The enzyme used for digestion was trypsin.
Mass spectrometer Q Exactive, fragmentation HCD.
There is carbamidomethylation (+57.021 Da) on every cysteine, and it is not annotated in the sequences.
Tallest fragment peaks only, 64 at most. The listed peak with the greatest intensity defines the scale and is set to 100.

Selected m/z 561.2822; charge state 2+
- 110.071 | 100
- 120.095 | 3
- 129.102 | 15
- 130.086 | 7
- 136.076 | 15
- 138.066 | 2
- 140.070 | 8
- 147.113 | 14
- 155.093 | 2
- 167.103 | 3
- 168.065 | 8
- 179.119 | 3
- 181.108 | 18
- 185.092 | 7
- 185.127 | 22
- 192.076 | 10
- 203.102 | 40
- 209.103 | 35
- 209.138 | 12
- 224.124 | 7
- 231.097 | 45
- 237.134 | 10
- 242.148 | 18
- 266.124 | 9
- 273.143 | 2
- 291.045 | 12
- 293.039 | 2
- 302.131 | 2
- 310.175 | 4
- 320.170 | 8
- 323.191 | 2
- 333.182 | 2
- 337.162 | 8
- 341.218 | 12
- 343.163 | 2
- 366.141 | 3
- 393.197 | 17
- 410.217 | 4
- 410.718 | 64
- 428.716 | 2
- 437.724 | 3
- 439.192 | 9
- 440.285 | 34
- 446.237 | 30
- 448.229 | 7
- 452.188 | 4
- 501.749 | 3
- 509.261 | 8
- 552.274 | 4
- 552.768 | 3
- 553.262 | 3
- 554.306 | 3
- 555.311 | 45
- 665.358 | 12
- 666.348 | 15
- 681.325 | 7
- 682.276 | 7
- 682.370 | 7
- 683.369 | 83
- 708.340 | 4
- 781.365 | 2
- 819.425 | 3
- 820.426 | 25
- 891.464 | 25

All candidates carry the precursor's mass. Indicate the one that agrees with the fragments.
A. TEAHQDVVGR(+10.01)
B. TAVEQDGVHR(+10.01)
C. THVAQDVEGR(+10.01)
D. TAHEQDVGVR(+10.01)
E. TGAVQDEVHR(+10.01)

The answer is A, TEAHQDVVGR(+10.01). Matches (b and y ions) = 14 for A, 1 for B, 2 for C, 7 for D and 1 for E.

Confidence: 0.99
Fragment ions:
110.071: immonium H
181.108: AH-CO internal
185.127: y1
203.102: a2
209.103: AH internal
231.097: b2
242.148: y2
266.124: HQ internal
302.131: b3
333.182: y6-H2O++
337.162: AHQ internal
341.218: y3
343.163: QDV internal
410.718: y7++
437.724: y8-NH3++
439.192: b4
440.285: y4
446.237: y8++
452.188: AHQD internal
501.749: y9-H2O++
552.274: prec-H2O++
552.768: prec-NH3++
555.311: y5
665.358: y6-H2O
666.348: y6-NH3
682.276: b6
683.369: y6
820.426: y7
891.464: y8